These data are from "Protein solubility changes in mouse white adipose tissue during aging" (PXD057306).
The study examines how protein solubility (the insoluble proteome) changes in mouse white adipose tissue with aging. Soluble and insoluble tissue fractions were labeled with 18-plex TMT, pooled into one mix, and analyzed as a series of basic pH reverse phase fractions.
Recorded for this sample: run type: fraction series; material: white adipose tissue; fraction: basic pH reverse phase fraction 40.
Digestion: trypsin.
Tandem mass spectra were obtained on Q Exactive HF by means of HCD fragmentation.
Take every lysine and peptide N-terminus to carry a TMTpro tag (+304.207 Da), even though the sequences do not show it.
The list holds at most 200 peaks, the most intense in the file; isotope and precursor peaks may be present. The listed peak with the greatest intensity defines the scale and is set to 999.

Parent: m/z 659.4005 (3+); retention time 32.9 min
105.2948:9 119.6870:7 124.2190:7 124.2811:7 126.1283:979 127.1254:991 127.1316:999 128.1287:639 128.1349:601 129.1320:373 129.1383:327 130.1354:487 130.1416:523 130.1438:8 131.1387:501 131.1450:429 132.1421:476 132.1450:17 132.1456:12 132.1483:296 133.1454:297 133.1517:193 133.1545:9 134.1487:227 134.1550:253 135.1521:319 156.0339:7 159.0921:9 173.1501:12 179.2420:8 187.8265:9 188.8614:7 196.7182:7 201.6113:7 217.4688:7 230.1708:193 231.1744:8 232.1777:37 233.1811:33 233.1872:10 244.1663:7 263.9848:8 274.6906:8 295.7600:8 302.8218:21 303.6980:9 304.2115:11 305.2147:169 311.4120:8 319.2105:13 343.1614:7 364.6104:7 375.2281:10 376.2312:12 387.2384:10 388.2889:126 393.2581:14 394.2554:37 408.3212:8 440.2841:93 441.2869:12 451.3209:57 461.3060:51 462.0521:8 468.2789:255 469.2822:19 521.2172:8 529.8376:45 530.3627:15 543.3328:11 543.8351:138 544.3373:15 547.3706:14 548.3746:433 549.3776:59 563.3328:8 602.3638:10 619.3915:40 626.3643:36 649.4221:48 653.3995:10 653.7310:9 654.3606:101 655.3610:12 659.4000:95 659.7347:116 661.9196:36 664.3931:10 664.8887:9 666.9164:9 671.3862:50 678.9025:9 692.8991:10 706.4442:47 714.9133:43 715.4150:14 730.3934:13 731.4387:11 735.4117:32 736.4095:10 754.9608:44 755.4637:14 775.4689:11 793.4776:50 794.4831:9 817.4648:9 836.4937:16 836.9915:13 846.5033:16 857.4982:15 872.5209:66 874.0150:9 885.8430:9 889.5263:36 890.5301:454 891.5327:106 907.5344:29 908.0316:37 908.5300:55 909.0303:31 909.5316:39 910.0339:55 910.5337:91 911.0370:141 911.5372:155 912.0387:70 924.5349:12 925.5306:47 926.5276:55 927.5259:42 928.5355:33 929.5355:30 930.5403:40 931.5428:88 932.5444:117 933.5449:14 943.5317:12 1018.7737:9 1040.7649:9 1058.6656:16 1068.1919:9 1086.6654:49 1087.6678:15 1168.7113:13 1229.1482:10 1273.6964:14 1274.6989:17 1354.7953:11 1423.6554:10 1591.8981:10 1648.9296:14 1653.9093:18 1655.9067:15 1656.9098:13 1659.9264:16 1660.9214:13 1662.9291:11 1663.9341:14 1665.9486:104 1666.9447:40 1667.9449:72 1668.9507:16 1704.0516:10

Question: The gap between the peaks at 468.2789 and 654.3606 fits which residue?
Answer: They sit 186.0817 apart, and that matches tryptophan (W) (residue mass 186.0793).

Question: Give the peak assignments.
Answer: 126.1283 -> tag reporter | 127.1254 -> tag reporter | 127.1316 -> tag reporter | 128.1287 -> tag reporter | 128.1349 -> tag reporter | 129.1320 -> tag reporter | 129.1383 -> tag reporter | 130.1354 -> tag reporter | 130.1416 -> tag reporter | 130.1438 -> tag reporter | 131.1387 -> tag reporter | 131.1450 -> tag reporter | 132.1421 -> tag reporter | 132.1450 -> tag reporter | 132.1456 -> tag reporter | 132.1483 -> tag reporter | 133.1454 -> tag reporter | 133.1517 -> tag reporter | 133.1545 -> tag reporter | 134.1487 -> tag reporter | 134.1550 -> tag reporter | 135.1521 -> tag reporter | 159.0921 -> immonium W | 274.6906 -> y2²⁺ | 305.2147 -> whole tag | 343.1614 -> int. PSGT | 440.2841 -> a1 | 441.2869 -> a1 13C | 451.3209 -> y1 | 468.2789 -> b1 | 469.2822 -> b1 13C | 530.3627 -> y2-H2O | 543.8351 -> b3²⁺ | 544.3373 -> b3²⁺ 13C | 548.3746 -> y2 | 549.3776 -> y2 13C | 619.3915 -> int. WK | 626.3643 -> a2 | 649.4221 -> y3 | 653.3995 -> parent-H2O³⁺ | 653.7310 -> parent-H2O³⁺ 13C | 654.3606 -> b2 | 655.3610 -> b2 13C | 659.4000 -> parent³⁺ | 659.7347 -> parent³⁺ 13C | 661.9196 -> y7²⁺ | 664.3931 -> b6²⁺ | 664.8887 -> b6²⁺ 13C | 706.4442 -> y4 | 714.9133 -> b7²⁺ | 715.4150 -> b7²⁺ 13C | 754.9608 -> y8²⁺ | 755.4637 -> y8²⁺ 13C | 775.4689 -> y5-H2O | 793.4776 -> y5 | 794.4831 -> y5 13C | 872.5209 -> y6-H2O | 890.5301 -> y6 | 891.5327 -> y6 13C | 1058.6656 -> a3 | 1086.6654 -> b3 | 1087.6678 -> b3 13C

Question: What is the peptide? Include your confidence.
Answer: YWKPSGTPK
Assignment confidence: very strong, 99%

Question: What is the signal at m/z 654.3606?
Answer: The ion b2 gives the peak at m/z 654.3606; it corresponds to the first 2 residues (YW), charge 1+.

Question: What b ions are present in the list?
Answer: b1, b2, b3, b6 and b7.

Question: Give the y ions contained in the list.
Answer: y1, y2, y3, y4, y5, y6, y7 and y8.